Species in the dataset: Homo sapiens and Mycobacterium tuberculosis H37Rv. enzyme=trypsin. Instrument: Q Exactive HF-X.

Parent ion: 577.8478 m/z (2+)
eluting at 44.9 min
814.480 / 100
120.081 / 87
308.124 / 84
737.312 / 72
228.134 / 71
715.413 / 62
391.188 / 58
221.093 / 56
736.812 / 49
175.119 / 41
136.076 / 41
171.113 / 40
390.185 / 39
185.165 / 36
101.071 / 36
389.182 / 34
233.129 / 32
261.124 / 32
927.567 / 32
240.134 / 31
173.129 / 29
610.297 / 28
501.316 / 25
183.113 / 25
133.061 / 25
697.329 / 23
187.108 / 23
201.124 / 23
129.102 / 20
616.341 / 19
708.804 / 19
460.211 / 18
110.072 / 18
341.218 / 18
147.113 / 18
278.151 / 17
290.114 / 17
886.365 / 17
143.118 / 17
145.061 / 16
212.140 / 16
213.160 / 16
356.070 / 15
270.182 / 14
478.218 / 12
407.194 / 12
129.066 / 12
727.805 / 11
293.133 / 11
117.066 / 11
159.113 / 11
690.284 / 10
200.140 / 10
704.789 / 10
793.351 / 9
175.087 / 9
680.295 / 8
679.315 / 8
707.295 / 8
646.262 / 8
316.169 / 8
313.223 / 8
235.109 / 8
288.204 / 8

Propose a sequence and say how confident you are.
GAVIVVDNVIR
Probability: 0.99
Other candidates: none

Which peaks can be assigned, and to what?
101.07: a2 | 129.07: b2 | 175.12: y1 | 200.14: a3 | 228.13: b3 | 288.20: y2 | 313.22: a4 | 341.22: b4 | 501.32: y4 | 616.34: y5 | 715.41: y6 | 814.48: y7 | 927.57: y8

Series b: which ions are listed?
b2, b3 and b4.